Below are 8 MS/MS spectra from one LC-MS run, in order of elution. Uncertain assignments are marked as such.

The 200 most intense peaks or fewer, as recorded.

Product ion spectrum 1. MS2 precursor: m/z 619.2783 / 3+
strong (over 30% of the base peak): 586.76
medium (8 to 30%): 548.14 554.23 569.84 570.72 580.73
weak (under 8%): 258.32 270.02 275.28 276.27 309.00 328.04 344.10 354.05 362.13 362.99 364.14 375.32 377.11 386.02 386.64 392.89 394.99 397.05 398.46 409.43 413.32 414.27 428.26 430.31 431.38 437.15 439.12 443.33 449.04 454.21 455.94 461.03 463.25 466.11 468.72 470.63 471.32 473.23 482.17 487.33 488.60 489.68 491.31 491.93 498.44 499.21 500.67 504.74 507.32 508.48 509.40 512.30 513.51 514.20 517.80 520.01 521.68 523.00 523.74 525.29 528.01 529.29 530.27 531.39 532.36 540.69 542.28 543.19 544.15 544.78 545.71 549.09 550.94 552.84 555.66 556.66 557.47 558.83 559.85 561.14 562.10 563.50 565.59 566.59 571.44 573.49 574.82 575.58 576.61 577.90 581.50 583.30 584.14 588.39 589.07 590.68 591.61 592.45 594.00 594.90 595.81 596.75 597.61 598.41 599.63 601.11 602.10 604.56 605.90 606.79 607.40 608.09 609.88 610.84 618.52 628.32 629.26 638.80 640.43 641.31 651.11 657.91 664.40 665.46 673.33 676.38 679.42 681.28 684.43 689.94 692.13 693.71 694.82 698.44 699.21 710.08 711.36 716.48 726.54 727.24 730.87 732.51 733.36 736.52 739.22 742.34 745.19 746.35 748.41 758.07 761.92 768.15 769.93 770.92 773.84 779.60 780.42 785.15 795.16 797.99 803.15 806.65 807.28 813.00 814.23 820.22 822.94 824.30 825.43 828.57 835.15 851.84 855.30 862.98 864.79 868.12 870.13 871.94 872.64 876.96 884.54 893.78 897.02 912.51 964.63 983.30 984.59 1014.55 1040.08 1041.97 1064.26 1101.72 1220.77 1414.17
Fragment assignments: none
Candidate: no confident match

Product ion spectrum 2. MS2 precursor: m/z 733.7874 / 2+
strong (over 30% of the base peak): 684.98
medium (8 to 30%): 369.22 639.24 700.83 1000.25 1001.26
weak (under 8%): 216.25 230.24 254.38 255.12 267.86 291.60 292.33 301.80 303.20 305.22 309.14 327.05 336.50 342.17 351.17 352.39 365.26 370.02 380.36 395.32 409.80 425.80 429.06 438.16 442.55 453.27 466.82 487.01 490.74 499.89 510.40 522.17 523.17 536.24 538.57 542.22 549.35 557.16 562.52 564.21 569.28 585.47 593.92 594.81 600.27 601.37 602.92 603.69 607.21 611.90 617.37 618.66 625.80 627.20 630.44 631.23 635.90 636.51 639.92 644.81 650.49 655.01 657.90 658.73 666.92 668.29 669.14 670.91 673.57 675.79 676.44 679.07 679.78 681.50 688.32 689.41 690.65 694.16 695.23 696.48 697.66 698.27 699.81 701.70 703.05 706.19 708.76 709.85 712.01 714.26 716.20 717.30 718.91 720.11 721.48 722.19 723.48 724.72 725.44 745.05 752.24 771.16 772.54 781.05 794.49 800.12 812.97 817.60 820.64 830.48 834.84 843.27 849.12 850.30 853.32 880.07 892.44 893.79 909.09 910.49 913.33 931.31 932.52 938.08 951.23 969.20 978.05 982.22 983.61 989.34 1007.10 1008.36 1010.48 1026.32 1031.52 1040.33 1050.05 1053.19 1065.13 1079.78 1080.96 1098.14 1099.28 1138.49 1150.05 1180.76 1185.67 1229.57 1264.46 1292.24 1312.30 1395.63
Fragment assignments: y_3 +PPR at 369.22, b_9-H3PO4 at 1000.25, parent-H3PO4²⁺ at 684.98, parent-H2O²⁺ at 724.72, b_9-H3PO4 M+1 at 1001.26
Candidate: (pyro)-QSQC(cam)AGRC(cam)S(ph)PPR (confidence 0.90)
Chemical formula: C53H88N21O22PS2
Precursor error: +0.7 ppm
Source protein: Transcription factor Gibbin (Ahdc1, Q6PAL7)
Protein's organism: Mus musculus

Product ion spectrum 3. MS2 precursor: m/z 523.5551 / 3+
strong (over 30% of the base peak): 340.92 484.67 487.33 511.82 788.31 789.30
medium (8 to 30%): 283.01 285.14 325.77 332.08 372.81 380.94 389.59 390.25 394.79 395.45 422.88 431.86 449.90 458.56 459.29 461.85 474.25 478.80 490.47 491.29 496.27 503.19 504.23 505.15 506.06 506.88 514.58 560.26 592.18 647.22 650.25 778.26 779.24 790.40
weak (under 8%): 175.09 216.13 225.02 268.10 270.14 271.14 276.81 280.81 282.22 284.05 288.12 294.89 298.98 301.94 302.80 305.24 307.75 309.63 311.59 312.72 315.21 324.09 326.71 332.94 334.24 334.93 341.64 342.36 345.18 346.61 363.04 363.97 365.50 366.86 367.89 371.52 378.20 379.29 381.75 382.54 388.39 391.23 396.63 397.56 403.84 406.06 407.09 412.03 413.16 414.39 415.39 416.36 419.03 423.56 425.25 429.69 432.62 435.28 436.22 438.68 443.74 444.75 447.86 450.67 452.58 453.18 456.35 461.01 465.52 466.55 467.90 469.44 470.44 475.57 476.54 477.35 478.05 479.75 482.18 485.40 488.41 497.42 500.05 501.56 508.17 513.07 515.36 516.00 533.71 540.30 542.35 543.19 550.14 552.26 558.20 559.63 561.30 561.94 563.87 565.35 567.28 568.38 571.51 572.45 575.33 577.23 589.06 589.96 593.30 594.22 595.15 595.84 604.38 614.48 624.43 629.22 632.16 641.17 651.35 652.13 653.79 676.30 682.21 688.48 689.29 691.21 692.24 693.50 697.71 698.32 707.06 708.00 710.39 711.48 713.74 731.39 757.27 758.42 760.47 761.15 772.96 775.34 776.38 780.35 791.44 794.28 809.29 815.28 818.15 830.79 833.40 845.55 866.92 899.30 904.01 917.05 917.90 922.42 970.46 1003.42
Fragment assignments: y_1 +R at 175.09, y_4 +SQL at 503.19, y_5 +G at 560.26, y_6 +S at 647.22, y_7 +Q at 775.34, y_8²⁺ +S at 431.86, b_7 at 794.28, b_8²⁺ +Q at 461.85, b_9²⁺ +S at 505.15, y_8-H2O²⁺ at 422.88, b_9-H3PO4²⁺ at 456.35, b_9-H2O²⁺ at 496.27, b_10-H3PO4²⁺ at 484.67, b_12-H3PO4²⁺ at 592.18, y_5 M+1 at 561.30
Candidate: SHS(ph)PSMSQSGSQLR (confidence 0.75) / S(ph)HSPSMSQSGSQLR (confidence 0.15) / SHSPS(ph)MSQSGSQLR (confidence 0.05)
Source protein: LIM domain only 7 (Lmo7, A0AAQ4VMW3)
Protein's organism: Mus musculus

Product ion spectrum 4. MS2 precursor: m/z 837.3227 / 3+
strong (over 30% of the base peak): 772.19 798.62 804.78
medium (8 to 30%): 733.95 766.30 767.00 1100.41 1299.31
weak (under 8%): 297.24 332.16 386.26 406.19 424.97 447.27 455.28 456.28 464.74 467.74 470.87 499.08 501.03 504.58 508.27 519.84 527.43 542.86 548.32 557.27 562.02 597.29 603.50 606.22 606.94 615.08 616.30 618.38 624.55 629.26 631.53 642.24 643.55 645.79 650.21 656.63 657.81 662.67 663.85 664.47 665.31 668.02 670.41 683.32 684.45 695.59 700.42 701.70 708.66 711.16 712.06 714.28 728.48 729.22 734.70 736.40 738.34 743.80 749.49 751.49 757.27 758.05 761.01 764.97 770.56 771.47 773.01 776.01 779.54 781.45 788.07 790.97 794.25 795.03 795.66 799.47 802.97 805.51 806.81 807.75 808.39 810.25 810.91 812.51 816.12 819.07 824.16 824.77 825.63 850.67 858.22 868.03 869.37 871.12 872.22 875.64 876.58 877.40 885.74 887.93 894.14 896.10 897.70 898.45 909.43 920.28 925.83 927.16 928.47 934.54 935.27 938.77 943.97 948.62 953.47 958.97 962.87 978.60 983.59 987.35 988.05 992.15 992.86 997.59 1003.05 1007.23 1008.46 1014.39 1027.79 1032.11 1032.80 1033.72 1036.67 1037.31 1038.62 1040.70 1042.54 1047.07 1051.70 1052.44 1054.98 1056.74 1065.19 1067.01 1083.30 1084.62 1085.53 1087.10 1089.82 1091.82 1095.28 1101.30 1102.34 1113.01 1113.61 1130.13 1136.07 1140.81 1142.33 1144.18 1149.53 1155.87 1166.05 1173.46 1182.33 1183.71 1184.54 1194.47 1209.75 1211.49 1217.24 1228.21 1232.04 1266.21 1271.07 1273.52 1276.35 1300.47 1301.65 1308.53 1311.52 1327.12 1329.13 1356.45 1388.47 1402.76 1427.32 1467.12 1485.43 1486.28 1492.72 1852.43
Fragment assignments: y_7 at 896.10, y_10²⁺ +GEE at 606.22, y_12²⁺ +TD at 714.28, y_14²⁺ +YY at 877.40, y_18²⁺ at 1085.53, y_19²⁺ +K at 1149.53, b_11 at 1299.31, y_10-H3PO4²⁺ at 557.27, y_18-H3PO4²⁺ at 1036.67, y_19-H3PO4²⁺ at 1100.41, b_18-H3PO4²⁺ at 1040.70, y_19-H3PO4³⁺ or b_13-H2O²⁺ at 733.95, y_19³⁺ or y_20-H3PO4³⁺ at 767.00, b_14-H2O²⁺ or y_7-H3PO4 at 798.62, parent-H3PO4³⁺ at 804.78, b_11 M+1 at 1300.47
Candidate: IVKGEDDYYTDGEES(ph)S(ph)DDGKK (confidence 0.99)
Chemical formula: C98H150N24O49P2
Precursor error: +0.2 ppm
Source protein: Cilia- and flagella-associated protein 97 (Cfap97, Q6ZPR1)
Protein's organism: Mus musculus

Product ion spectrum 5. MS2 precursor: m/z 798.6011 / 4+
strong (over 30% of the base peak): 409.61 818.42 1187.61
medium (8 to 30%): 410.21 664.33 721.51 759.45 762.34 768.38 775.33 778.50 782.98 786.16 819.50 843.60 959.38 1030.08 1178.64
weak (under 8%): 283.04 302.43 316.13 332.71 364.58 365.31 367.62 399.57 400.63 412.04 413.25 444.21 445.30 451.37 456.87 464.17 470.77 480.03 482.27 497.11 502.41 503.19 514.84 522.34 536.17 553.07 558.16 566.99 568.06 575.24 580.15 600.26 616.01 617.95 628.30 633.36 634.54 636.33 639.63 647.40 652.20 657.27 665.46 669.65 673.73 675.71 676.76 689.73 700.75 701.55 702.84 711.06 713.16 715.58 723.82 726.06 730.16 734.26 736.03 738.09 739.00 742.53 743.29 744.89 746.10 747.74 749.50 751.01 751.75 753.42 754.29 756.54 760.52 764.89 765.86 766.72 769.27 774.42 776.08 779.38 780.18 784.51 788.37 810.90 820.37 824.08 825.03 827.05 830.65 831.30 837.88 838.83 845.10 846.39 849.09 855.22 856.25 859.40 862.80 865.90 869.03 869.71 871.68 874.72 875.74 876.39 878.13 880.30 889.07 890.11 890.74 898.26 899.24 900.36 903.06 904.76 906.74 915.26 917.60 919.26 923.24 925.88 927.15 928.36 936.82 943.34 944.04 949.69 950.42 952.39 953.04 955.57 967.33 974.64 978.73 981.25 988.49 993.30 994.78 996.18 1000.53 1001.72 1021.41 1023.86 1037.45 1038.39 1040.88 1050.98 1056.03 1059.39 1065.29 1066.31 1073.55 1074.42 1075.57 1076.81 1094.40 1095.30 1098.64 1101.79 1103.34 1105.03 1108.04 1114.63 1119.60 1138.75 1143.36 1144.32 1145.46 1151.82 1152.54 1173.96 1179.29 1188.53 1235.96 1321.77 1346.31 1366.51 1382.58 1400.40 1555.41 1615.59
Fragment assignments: y_6 at 664.33, y_7 +G at 721.51, y_8 +P at 818.42, y_8²⁺ at 410.21, y_18²⁺ at 830.65, b_3 +ADE at 316.13, b_16²⁺ at 824.08, b_23³⁺ at 768.38, b_24²⁺ +A at 1187.61, b_26³⁺ +PG at 843.60, b_5-H3PO4 at 482.27, b_24-H3PO4²⁺ at 1138.75, b_24-H2O²⁺ at 1178.64, b_24-H3PO4³⁺ at 759.45, y_6 M+1 at 665.46, y_8 M+1 at 819.50
Candidate: ADEPS(ph)PPAEEKDEGGGKEAAADAAPGPSASFR (confidence 0.99)
Chemical formula: C130H200N37O55P
Precursor error: +0.8 ppm
Source protein: General transcription factor 3C polypeptide 4 (Gtf3c4, Q8BMQ2)
Protein's organism: Mus musculus

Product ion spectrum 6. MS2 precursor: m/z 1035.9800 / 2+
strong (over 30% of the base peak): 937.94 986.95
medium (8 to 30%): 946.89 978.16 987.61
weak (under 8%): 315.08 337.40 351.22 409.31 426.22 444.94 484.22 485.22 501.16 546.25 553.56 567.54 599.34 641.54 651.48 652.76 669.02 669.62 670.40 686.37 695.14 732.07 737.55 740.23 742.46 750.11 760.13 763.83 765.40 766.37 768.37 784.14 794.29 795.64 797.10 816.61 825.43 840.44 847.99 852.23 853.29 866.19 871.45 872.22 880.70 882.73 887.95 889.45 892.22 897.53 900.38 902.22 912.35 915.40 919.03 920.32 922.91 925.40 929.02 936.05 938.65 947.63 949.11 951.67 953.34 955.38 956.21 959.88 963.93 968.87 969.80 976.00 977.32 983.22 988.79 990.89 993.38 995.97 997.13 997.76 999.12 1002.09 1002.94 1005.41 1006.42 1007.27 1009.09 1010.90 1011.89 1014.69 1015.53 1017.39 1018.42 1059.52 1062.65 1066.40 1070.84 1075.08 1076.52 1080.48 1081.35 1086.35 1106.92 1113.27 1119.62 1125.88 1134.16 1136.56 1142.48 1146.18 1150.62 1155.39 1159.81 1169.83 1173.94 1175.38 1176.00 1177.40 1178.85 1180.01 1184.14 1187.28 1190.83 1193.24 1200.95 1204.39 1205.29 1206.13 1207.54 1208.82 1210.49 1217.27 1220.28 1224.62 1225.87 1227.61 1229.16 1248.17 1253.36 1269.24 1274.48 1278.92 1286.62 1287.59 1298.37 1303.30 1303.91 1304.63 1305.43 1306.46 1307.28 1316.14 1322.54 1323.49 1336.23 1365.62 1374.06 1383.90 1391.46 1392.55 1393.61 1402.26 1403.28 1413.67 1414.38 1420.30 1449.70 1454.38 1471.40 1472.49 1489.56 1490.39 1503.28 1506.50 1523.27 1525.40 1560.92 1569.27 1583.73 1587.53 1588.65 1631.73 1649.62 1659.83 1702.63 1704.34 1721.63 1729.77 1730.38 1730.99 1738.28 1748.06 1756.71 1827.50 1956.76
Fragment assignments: y_12 at 1305.43, b_4 at 484.22, b_12 at 1402.26, b_16 at 1827.50, y_13-H3PO4 at 1322.54, y_14-H3PO4 at 1489.56, b_12-H3PO4 at 1304.63, parent-H3PO4²⁺ at 986.95, b_4 M+1 at 485.22, y_12 M+1 at 1306.46, y_13-H3PO4 M+1 at 1323.49, b_12 M+1 at 1403.28, y_14-H3PO4 M+1 at 1490.39
Candidate: RLVDS(ph)DGS(ph)LAEVPKEAPK (confidence 0.90)
Chemical formula: C82H141N23O35P2
Precursor error: +0.9 ppm
Source protein: Metalloreductase STEAP3 (Steap3, Q8CI59)
Protein's organism: Mus musculus

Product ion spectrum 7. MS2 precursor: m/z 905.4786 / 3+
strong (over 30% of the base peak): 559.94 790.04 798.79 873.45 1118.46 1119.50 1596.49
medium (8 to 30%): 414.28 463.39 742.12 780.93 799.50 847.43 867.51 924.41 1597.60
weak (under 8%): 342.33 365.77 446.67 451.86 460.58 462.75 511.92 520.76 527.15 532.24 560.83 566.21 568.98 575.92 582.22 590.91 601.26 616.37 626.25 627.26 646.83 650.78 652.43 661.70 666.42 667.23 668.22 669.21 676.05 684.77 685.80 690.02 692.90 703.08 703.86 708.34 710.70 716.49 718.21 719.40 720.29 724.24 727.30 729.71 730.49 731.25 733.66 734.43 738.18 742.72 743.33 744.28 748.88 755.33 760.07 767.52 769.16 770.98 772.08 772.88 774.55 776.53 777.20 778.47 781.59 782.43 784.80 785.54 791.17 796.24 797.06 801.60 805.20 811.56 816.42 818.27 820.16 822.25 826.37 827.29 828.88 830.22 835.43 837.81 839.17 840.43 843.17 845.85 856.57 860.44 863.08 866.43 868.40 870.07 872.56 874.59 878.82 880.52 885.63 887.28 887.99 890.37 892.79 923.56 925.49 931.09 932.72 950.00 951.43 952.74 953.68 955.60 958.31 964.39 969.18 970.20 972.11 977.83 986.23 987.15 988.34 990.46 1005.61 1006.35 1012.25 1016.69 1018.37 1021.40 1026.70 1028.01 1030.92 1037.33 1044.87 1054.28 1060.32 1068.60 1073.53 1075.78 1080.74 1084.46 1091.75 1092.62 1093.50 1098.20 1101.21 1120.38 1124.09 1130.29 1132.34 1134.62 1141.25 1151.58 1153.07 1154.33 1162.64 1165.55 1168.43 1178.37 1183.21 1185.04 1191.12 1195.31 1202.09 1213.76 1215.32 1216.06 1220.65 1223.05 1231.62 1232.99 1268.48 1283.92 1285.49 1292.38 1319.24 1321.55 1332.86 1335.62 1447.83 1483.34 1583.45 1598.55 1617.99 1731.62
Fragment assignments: y_9²⁺ at 414.28, y_10 +P at 924.41, y_11 +P at 1021.40, y_12 +P at 1118.46, y_12²⁺ at 559.94, b_14²⁺ at 742.12, b_15 +I at 1596.49, b_15²⁺ at 798.79, b_16²⁺ +P at 847.43, b_15-H2O²⁺ at 790.04, y_10 M+1 at 925.49, y_12 M+1 at 1119.50, b_15 M+1 at 1597.60
Candidate: LIHSGTGLLDTC(cam)SQIPPPPPSSAVAAK (confidence 0.90)
Chemical formula: C119H196N32O38S
Precursor error: +1.1 ppm
Source protein: Isoform D of Cytosolic acyl coenzyme A thioester hydrolase (Acot7, Q91V12-4)
Protein's organism: Mus musculus

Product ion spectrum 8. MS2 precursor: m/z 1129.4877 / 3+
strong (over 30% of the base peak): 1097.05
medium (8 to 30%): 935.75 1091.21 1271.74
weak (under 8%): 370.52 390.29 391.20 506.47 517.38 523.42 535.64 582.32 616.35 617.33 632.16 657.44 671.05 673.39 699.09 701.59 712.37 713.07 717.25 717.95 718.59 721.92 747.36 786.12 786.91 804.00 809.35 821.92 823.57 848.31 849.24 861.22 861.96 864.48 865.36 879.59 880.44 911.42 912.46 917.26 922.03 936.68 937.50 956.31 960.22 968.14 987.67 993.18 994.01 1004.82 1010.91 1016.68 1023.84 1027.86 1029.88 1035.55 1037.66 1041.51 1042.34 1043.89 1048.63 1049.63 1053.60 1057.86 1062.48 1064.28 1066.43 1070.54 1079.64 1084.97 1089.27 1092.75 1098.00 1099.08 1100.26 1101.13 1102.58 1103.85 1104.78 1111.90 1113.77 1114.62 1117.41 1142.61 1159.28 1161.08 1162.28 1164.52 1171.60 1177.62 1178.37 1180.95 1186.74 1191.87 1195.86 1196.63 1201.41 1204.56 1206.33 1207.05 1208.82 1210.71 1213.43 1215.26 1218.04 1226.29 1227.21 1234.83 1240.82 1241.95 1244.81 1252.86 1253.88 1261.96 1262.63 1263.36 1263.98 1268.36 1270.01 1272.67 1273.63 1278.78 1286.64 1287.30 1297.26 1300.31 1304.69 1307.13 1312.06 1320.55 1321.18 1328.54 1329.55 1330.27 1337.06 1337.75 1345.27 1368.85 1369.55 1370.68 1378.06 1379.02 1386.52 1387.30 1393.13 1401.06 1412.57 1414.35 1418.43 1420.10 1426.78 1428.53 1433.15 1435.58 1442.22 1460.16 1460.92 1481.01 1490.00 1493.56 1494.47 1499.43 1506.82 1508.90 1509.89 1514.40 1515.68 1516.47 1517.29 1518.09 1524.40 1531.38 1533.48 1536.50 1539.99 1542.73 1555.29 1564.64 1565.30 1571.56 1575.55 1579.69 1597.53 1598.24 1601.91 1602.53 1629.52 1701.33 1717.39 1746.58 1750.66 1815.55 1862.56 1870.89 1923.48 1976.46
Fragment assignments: y_5 at 616.35, y_6 +T at 717.25, y_14²⁺ at 879.59, y_17²⁺ +EDI at 1057.86, y_22²⁺ at 1320.55, y_23²⁺ +D at 1378.06, b_13 at 1516.47, y_18-H2O²⁺ at 1113.77, y_22-H3PO4²⁺ at 1271.74, y_23-H3PO4²⁺ at 1329.55, y_25-H3PO4²⁺ at 1460.16, y_26-H3PO4²⁺ at 1524.40, b_20-H3PO4²⁺ at 1177.62, b_21-H3PO4²⁺ at 1213.43, b_22-H3PO4²⁺ at 1286.64, b_23-H3PO4²⁺ at 1337.06, y_15²⁺ or y_8 at 935.75, parent-H3PO4³⁺ at 1097.05, y_5 M+1 at 617.33, b_13 M+1 at 1517.29
Candidate: IQQFDDGGS(ph)DEEDIWEEKHIAFTPESQR (confidence 0.99)
Chemical formula: C143H209N38O56P
Precursor error: +0.0 ppm
Source protein: Serine/threonine-protein phosphatase 6 regulatory subunit 3 (Ppp6r3, Q922D4)
Protein's organism: Mus musculus

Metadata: Species of origin: Mus musculus. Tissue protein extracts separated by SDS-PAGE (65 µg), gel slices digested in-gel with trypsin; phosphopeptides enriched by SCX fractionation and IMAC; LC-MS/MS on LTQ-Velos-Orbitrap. Recorded for this sample: run type: fraction series; material: testis; extract: phosphopeptides, SCX-IMAC enrichment; fraction: 10. Digest: trypsin. Note that fragmentation was by CID. Fragment masses are of low resolution, good to about 0.5 m/z.